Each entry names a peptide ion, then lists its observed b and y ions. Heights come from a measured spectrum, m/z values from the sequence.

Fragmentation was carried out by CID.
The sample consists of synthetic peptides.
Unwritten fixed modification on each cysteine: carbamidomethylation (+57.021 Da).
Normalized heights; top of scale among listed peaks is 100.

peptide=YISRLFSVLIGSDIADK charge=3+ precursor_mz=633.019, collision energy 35
223.634, 1 y4++;
262.140, 3 y2;
277.155, 1 b2;
281.148, 1 y5++;
317.190, 1 b5++;
333.177, 3 y3;
353.174, 1 y7++;
364.187, 1 b3;
390.724, 1 b6++;
409.716, 14 y8++;
434.240, 1 b7++;
446.261, 3 y4;
483.774, 9 b8++;
515.793, 2 y10++;
520.288, 2 b4;
540.316, 53 b9++;
559.309, 1 y11++;
561.288, 8 y5;
596.858, 75 b10++;
625.369, 7 b11++;
648.320, 19 y6;
668.885, 7 b12++;
689.385, 1 y13++;
705.341, 100 y7;
726.398, 5 b13++;
767.435, 1 y14++;
780.440, 2 b6;
782.940, 5 b14++;
810.951, 6 y15++;
818.425, 49 y8;
818.459, 49 b15++;
867.472, 3 b7;
867.493, 3 y16++;
875.972, 8 b16++;
931.509, 6 y9;
966.541, 13 b8;
1030.578, 1 y10;
1079.625, 16 b9;
1117.610, 1 y11;
1192.709, 1 b10;
1336.762, 1 b12;
1451.789, 1 b13

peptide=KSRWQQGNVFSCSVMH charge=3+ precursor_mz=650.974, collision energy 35
216.134, 1 b2;
237.112, 1 y4++;
287.117, 11 y2;
317.128, 1 y5++;
360.644, 2 y6++;
372.235, 3 b3;
386.186, 2 y3;
407.720, 4 b6++;
434.178, 6 y7++;
436.230, 6 b7++;
473.218, 9 y4;
493.252, 22 b8++;
542.786, 35 b9++;
558.315, 10 b4;
569.244, 6 y10++;
616.320, 38 b10++;
633.248, 45 y5;
633.274, 45 y11++;
659.836, 1 b11++;
686.373, 12 b5;
720.280, 57 y6;
783.368, 10 b13++;
790.343, 4 y13++;
814.432, 7 b6;
832.902, 37 b14++;
867.349, 76 y7;
868.393, 45 y14++;
871.453, 6 b7;
898.422, 100 b15++;
911.909, 35 y15++;
966.417, 13 y8;
985.496, 4 b8;
1080.460, 4 y9;
1084.565, 5 b9;
1137.482, 4 y10;
1231.633, 1 b10;
1265.540, 1 y11;
1318.665, 1 b11;
1393.599, 1 y12;
1565.728, 1 b13

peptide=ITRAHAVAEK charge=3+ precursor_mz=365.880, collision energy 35
147.113, 25 y1;
215.139, 4 b2;
259.153, 12 y5++;
276.155, 61 y2;
290.172, 96 b5++;
325.690, 82 b6++;
327.682, 27 y6++;
347.193, 57 y3;
371.240, 6 b3;
375.224, 55 b7++;
410.743, 74 b8++;
441.251, 15 y8++;
442.277, 6 b4;
446.261, 61 y4;
475.264, 75 b9++;
491.775, 100 y9++;
517.298, 54 y5;
579.336, 20 b5;
650.373, 11 b6;
654.357, 2 y6;
749.442, 8 b7;
820.479, 3 b8

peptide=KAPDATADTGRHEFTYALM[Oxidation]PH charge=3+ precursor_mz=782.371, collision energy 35
253.130, 13 y2;
257.128, 1 y4++;
297.192, 1 b3;
328.174, 1 b7++;
374.178, 1 y6++;
400.165, 3 y3;
412.219, 6 b4;
436.211, 1 b9++;
483.256, 2 b5;
498.236, 1 y8++;
513.249, 3 y4;
542.773, 2 b11++;
584.286, 6 y5;
584.304, 6 b6;
611.302, 6 b12++;
631.287, 3 y10++;
655.341, 3 b7;
675.823, 11 b13++;
709.338, 3 y11++;
737.848, 6 y12++;
747.349, 10 y6;
749.358, 7 b14++;
770.368, 26 b8;
788.372, 13 y13++;
799.882, 1 b15++;
845.886, 9 y14++;
848.397, 7 y7;
871.416, 1 b9;
881.404, 16 y15++;
881.413, 16 b16++;
916.932, 8 b17++;
928.437, 1 b10;
931.928, 18 y16++;
967.447, 32 y17++;
973.474, 27 b18++;
995.466, 8 y8;
1024.960, 11 y18++;
1046.991, 88 b19++;
1073.487, 100 y19++;
1084.538, 1 b11;
1095.518, 9 b20++;
1109.005, 24 y20++;
1124.508, 14 y9;
1221.597, 1 b12;
1261.567, 3 y10;
1350.640, 1 b13;
1417.668, 1 y11;
1474.690, 1 y12;
1497.708, 1 b14;
1575.737, 1 y13;
1598.756, 1 b15;
1761.801, 1 y15;
1761.819, 1 b16;
1832.856, 1 b17;
1862.849, 1 y16

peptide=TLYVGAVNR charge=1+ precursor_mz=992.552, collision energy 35
289.162, 5 y2;
378.202, 38 b3;
388.230, 22 y3;
459.267, 41 y4;
477.271, 20 b4;
516.289, 100 y5;
534.292, 12 b5;
605.329, 63 b6;
615.357, 33 y6;
704.398, 36 b7;
778.421, 50 y7;
891.505, 47 y8

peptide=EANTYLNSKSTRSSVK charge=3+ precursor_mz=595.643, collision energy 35
167.110, 1 y3++;
201.087, 2 b2;
246.181, 1 y2;
315.130, 2 b3;
333.213, 1 y3;
339.201, 1 y6++;
382.717, 12 y7++;
416.178, 3 b4;
420.245, 2 y4;
446.764, 5 y8++;
490.280, 12 y9++;
511.251, 2 b9++;
547.302, 69 y10++;
554.767, 2 b10++;
576.346, 1 y5;
579.241, 7 b5;
603.844, 99 y11++;
677.394, 5 y6;
683.341, 1 b12++;
685.375, 100 y12++;
692.325, 1 b6;
726.857, 10 b13++;
735.899, 86 y13++;
764.426, 6 y7;
770.374, 3 b14++;
792.921, 59 y14++;
806.368, 1 b7;
819.908, 21 b15++;
828.439, 8 y15++;
892.521, 1 y8;
893.400, 1 b8;
979.553, 1 y9;
1021.495, 1 b9;
1093.596, 1 y10;
1108.527, 1 b10;
1206.680, 1 y11;
1209.575, 1 b11

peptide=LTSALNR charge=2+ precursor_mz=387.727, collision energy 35
175.119, 2 y1;
215.139, 35 b2;
237.145, 1 y4++;
280.661, 2 y5++;
289.162, 6 y2;
302.171, 1 b3;
331.185, 6 y6++;
373.208, 12 b4;
402.246, 31 y3;
473.283, 12 y4;
486.292, 2 b5;
560.315, 100 y5;
600.335, 1 b6;
661.363, 10 y6

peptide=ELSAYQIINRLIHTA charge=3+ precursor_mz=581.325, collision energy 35
191.103, 1 y2;
221.126, 1 y4++;
243.134, 1 b2;
328.162, 3 y3;
330.166, 1 b3;
401.203, 1 b4;
412.741, 15 y7++;
441.246, 8 y4;
469.283, 28 y8++;
525.825, 29 y9++;
554.330, 6 y5;
564.266, 3 b5;
589.854, 25 y10++;
651.364, 1 b11++;
671.385, 100 y11++;
692.325, 1 b6;
706.904, 10 y12++;
710.431, 1 y6;
750.420, 41 y13++;
776.436, 1 b13++;
805.409, 1 b7;
824.474, 1 y7;
826.960, 2 b14++;
918.493, 1 b8;
937.558, 1 y8;
1032.536, 1 b9;
1050.642, 1 y9